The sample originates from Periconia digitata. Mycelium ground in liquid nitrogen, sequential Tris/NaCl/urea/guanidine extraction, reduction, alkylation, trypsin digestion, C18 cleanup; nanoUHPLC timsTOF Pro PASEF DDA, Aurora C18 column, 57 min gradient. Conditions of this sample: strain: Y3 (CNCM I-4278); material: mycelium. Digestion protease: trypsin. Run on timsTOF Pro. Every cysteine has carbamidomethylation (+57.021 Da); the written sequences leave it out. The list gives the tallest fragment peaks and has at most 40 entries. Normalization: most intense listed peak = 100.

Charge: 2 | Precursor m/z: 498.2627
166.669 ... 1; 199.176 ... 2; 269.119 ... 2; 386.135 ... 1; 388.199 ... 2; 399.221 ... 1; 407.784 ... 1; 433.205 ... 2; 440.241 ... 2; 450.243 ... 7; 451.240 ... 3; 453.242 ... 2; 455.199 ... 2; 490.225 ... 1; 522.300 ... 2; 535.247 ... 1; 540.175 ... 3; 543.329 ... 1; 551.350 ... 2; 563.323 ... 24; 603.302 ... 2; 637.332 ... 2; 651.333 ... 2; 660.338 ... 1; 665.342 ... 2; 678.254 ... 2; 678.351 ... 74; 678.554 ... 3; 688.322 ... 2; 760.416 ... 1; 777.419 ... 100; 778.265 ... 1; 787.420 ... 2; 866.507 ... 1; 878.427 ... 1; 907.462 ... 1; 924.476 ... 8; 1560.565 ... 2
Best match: AFVDLFQR
Match confidence: 99%
Close rivals: n/a
PTMs: none; Calculated monoisotopic mass: 994.5236 Da; Mass error: -12.8 ppm; Bonds covered: 5 of 7; Species: Periconia digitata; Order not fixed by the main ion series: F6-R8
Identified fragments: 433.205 = b4, 450.243 = y3, 563.323 = y4, 660.338 = y5-18, 678.351 = y5, 777.419 = y6, 907.462 = y7-17, 924.476 = y7